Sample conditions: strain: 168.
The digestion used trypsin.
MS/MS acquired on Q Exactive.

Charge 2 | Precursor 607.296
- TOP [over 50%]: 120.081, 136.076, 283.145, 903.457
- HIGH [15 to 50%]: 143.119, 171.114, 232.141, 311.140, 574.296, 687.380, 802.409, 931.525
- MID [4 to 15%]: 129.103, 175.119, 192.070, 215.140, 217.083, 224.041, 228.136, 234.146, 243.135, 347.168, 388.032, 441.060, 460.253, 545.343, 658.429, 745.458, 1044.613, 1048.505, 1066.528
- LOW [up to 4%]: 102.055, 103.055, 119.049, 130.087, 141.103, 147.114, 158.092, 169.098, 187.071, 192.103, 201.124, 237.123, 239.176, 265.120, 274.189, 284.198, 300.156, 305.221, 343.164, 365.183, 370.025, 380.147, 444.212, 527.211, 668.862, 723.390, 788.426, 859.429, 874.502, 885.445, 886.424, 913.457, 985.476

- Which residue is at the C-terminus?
  Residue: arginine (R).

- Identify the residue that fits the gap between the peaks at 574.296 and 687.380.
  A gap of 113.084 fits leucine or isoleucine (L/I), residue mass 113.084.

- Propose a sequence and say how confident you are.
  FYTDLNIDGR (0.99)

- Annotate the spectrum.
  136.076 = immonium Y, 283.145 = a2, 120.081 = immonium F, 903.457 = y8, 232.141 = y2, 687.380 = y6, 802.409 = y7, 574.296 = y5, 311.140 = b2, 1048.505 = y9-H2O, 1066.528 = y9, 347.168 = y3, 175.119 = y1, 460.253 = y4, 228.136 = internal-LN, 217.083 = internal-TD, 885.445 = y8-H2O, 237.123 = internal-YT-CO, 265.120 = internal-YT, 158.092 = y1-NH3, 380.147 = internal-YTD, 444.212 = internal-TDLN, 343.164 = internal-DLN, 527.211 = b4, 886.424 = y8-NH3

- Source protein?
  DNA-directed RNA polymerase subunit delta (rpoE, P12464), residues 58 to 67.

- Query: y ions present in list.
  y1, y2, y3, y4, y5, y6, y7, y8 and y9.